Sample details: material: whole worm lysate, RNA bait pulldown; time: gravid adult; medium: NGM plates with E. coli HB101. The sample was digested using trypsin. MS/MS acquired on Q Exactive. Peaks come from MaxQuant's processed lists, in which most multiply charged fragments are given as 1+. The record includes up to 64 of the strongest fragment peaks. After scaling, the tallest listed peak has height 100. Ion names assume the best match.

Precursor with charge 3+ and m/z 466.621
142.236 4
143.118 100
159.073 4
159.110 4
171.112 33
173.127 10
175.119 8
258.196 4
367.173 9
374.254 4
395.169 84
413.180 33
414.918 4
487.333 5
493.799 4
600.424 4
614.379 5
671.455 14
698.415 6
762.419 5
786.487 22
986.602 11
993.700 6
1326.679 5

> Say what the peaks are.
y_1 175.119
y_3 374.254
y_4 487.333
y_5 600.424
y_6 671.455
y_7 786.487
y_9 986.602
y_9²⁺ 493.799
y_12²⁺ 614.379
b_2 171.112
a_2 143.118

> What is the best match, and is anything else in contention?
AVAGLSLDAILAKR
Certainty: 0.99

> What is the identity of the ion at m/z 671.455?
Assignment for m/z 671.455: y_6, i.e. the last 6 residues (AILAKR), charge 1+.